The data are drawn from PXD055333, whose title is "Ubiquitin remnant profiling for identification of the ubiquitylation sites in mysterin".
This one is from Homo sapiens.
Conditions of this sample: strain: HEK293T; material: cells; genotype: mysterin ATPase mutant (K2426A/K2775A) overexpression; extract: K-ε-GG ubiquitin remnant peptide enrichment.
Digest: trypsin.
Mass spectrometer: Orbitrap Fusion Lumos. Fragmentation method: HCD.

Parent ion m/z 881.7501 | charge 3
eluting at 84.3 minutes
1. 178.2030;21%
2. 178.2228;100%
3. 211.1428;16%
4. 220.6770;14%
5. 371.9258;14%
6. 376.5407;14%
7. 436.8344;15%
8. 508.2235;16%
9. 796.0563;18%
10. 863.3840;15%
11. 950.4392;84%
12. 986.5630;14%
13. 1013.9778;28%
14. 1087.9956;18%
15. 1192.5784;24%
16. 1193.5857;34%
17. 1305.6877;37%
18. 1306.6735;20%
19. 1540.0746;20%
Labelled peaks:
508.22 y(4)+
950.44 y(8)+
1192.58 y(9)+
1013.98 y(16)++
1193.59 y(9)+ iso1
Sequence: DSGPLFNTDYDILK[GG]SNLQNC[Carbamidomethyl]SK
Estimated probability: 60%